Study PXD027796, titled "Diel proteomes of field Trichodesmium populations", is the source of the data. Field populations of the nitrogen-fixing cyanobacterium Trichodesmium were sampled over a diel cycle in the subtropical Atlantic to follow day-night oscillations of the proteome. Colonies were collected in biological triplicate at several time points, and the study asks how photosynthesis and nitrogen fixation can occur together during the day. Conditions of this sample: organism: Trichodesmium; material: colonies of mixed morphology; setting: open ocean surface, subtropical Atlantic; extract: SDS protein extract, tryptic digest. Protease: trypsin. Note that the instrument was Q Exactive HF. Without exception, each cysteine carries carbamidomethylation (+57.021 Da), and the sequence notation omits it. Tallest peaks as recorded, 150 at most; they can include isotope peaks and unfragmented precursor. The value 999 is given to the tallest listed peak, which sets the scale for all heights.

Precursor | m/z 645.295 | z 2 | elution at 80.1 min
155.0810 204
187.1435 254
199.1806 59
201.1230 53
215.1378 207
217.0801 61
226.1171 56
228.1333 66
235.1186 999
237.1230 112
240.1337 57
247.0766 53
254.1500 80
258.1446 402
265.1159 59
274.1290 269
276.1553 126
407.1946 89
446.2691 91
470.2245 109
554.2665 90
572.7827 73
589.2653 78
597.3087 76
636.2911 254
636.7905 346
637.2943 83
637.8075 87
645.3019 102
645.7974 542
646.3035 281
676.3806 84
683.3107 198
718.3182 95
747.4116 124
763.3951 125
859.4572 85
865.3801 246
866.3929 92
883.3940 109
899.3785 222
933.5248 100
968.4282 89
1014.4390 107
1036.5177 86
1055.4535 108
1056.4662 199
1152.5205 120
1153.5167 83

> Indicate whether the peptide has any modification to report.
None.

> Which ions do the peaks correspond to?
276.1553 y2
407.1946 y3
554.2665 y4
683.3107 y5
899.3785 y7
1152.5205 y10
235.1186 b2
883.3940 b8
1014.4390 b9
258.1446 y2-H2O
274.1290 b3-H2O
589.2653 b6-H2O
718.3182 b7-H2O
865.3801 b8-H2O
636.2911 parent-H2O++
636.7905 parent-NH3++
155.0810 internal-PG
201.1230 internal-VT
217.0801 internal-TD
254.1500 internal-PGV
470.2245 internal-PGVTD
637.2943 parent-NH3++ iso1
1153.5167 y10 iso1

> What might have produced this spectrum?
{"HPGVTDEFMEK": 0.99}